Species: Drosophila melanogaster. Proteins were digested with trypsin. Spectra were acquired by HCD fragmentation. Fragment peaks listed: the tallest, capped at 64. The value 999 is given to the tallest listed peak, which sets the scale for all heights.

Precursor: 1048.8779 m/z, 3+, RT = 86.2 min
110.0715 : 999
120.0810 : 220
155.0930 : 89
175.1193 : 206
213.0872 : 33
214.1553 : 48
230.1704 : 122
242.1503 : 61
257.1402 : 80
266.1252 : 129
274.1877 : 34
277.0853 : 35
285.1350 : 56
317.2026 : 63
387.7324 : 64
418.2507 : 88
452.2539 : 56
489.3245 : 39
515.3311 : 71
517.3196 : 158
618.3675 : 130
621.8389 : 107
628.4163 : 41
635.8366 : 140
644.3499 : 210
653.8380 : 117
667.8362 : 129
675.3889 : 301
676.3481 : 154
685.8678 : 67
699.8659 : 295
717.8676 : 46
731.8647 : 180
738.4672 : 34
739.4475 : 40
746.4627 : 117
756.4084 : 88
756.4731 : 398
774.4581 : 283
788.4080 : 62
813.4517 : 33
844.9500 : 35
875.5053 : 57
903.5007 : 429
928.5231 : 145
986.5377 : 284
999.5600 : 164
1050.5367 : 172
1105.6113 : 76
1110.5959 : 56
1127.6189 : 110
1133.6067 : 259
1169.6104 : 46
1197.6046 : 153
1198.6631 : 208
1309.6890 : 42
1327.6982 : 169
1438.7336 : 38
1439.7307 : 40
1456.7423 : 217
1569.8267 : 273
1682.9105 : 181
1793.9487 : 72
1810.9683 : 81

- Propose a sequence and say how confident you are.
  [TMT6plex]-STVTGVEM[Oxidation]FHQILEEAQAGDQLGALVR
Probability: 99%
Not ruled out: none found

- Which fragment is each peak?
  Imm-H at 110.0715, Imm-F at 120.0810, y1 at 175.1193, int(QI-CO) at 214.1553, whole tag at 230.1704, int(QI) at 242.1503, int(FH-CO) at 257.1402, int(HQ) at 266.1252, y2 at 274.1877, int(EM[Oxidation]) at 277.0853, int(FH) at 285.1350, b1 at 317.2026, b2 at 418.2507, a3 at 489.3245, y5 at 515.3311, b3 at 517.3196, b4 at 618.3675, y6 at 628.4163, b10++ at 667.8362, b5 at 675.3889, b11++ at 731.8647, y7-NH3 at 739.4475, a6 at 746.4627, y7 at 756.4731, b6 at 774.4581, b12++ at 788.4080, b13++ at 844.9500, a7 at 875.5053, b7 at 903.5007, y9 at 928.5231, b8-CH4SO at 986.5377, y10 at 999.5600, b8 at 1050.5367, y11-NH3 at 1110.5959, y11 at 1127.6189, b9-CH4SO at 1133.6067, a9 at 1169.6104, b9 at 1197.6046, y12 at 1198.6631, y13-H2O at 1309.6890, y13 at 1327.6982, y14-H2O at 1438.7336, y14-H2O M+1 at 1439.7307, y14 at 1456.7423, y15 at 1569.8267, y16 at 1682.9105, y17-NH3 at 1793.9487, y17 at 1810.9683

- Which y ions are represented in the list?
  y1, y2, y5, y6, y7, y9, y10, y11, y12, y13, y14, y15, y16 and y17.